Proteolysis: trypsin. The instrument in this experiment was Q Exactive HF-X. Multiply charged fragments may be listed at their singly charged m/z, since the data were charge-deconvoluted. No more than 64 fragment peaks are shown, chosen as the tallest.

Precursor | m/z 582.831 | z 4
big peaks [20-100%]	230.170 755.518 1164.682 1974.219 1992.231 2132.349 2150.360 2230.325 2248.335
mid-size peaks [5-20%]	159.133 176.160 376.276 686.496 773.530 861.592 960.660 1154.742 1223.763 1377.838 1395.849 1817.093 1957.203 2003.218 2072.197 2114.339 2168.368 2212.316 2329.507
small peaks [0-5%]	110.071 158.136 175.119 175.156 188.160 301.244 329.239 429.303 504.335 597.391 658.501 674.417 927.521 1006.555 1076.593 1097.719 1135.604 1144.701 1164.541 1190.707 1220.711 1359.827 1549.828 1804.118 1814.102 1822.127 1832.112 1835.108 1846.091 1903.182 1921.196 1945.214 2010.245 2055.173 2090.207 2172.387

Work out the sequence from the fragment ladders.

The neutral mass calculated from the precursor m/z 582.831 and charge 4+ is 2327.295 Da.

Reading the y ions from the C-terminus, with water plus a proton (19.018) as the start:
y1 376.276: +357.258 = K(+229.16)
y2 504.335: +128.059 = Q
y3 861.592: +357.257 = K(+229.16)
y4 960.660: +99.068 = V
y5 1097.719: +137.059 = H
y6 1154.742: +57.023 = G
Step from the last y ion to MH+: 1173.56 = an unread stretch

With a proton (1.007) as the starting point, the b ladder from the N-terminus reads:
b1 329.239: +328.232 = V with the terminal +229.16
b2 686.496: +357.257 = K(+229.16)

Between the cleavages of b 686.496 and y 1154.742, by the precursor mass: 488.07 = an unread stretch

What the steps support is [+229.1629]-VK[+229.1629]{488.07}GHVK[+229.1629]QK[+229.1629]; they leave the rest open.

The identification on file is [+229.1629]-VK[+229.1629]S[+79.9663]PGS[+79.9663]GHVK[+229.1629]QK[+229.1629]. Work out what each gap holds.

Gap 488.07 -> S[+79.9663]PGS[+79.9663] (488.071)
The peptide's calculated mass is 2327.294 Da.

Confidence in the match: 99%
What each peak is: immonium H 110.07, cleaved tag 230.17, a1 301.24, b1 329.24, y1 376.28, y2 504.34, a2 658.50, b2 686.50, b3-H3PO4 755.52, y3 861.59, y4 960.66, b6-H3PO4 1076.59, y5 1097.72, y6 1154.74, y7-H3PO4 1223.76, y9-H3PO4 1377.84